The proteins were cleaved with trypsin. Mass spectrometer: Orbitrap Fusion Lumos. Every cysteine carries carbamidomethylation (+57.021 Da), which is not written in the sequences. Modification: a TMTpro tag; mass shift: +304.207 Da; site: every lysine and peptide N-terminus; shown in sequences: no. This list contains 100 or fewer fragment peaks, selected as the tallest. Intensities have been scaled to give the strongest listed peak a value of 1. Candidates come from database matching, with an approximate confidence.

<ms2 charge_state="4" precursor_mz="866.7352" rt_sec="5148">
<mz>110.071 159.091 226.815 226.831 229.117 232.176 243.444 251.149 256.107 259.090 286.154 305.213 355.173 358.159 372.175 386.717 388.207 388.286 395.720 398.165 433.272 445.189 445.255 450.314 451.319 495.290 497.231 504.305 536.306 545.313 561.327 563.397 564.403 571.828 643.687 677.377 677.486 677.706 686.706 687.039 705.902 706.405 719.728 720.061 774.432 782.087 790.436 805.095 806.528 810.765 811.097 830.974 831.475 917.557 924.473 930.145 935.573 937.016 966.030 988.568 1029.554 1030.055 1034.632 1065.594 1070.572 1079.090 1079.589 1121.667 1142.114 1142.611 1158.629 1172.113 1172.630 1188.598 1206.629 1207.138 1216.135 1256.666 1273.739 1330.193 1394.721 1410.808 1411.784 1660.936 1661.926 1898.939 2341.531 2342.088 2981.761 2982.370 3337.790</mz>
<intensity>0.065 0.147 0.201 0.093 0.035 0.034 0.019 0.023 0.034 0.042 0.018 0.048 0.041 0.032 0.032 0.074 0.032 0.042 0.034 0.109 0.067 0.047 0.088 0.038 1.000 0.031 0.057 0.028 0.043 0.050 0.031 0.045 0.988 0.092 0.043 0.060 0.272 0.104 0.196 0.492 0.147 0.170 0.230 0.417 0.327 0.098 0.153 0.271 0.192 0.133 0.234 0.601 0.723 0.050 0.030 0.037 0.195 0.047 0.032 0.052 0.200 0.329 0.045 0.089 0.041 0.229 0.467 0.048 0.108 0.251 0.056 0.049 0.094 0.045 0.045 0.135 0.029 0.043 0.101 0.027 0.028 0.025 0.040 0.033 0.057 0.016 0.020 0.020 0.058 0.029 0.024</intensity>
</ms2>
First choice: QAGATGVVTALHHIPNGEVWSVEEILK
ID confidence: high
Modified residues: only the fixed ones
Chemical formula: C144[13C]14H253N37[15N]4O45
Calculated monoisotopic mass: 3462.9120 Da
Matched intensity: 74%
Bond coverage: 19 of 26
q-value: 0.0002
Precursor neutral mass: 3462.912 Da
Order taken from the database: A4-G6, T9-L11, P15-G17
Matched peaks: 110.071: H immonium; 159.091: W immonium; 229.117: internal EV; 251.149: internal LH; 259.090: internal EE; 286.154: internal VW; 305.213: intact tag; 358.159: internal VEE; 372.175: internal EEI; 388.207: internal LHH; 398.165: internal PNGE; 433.272: b1; 445.189: internal SVEE; 451.319: y1; 497.231: internal PNGEV; 504.305: b2; 561.327: b3; 564.403: y2; 643.687: b17^3; 677.486: y3; 686.706: b18^3; 705.902: b12^2; 706.405: b12^2 iso1; 719.728: b19^3; 720.061: b19^3 iso1; 774.432: b13^2; 790.436: b6; 806.528: y4; 810.765: b21^3; 811.097: b21^3 iso1; 830.974: b14^2; 831.475: b14^2 iso1; 917.557: y5-H2O; 935.573: y5; 988.568: b8; 1029.554: b18^2; 1030.055: b18^2 iso1; 1034.632: y6; 1070.572: b19-NH3^2; 1079.090: b19^2; 1079.589: b19^2 iso1; 1121.667: y7; 1206.629: b21-H2O^2; 1207.138: b21-NH3^2; 1256.666: b22-NH3^2; 1273.739: b11; 1410.808: b12; 1660.936: b14; 1661.926: b14 iso1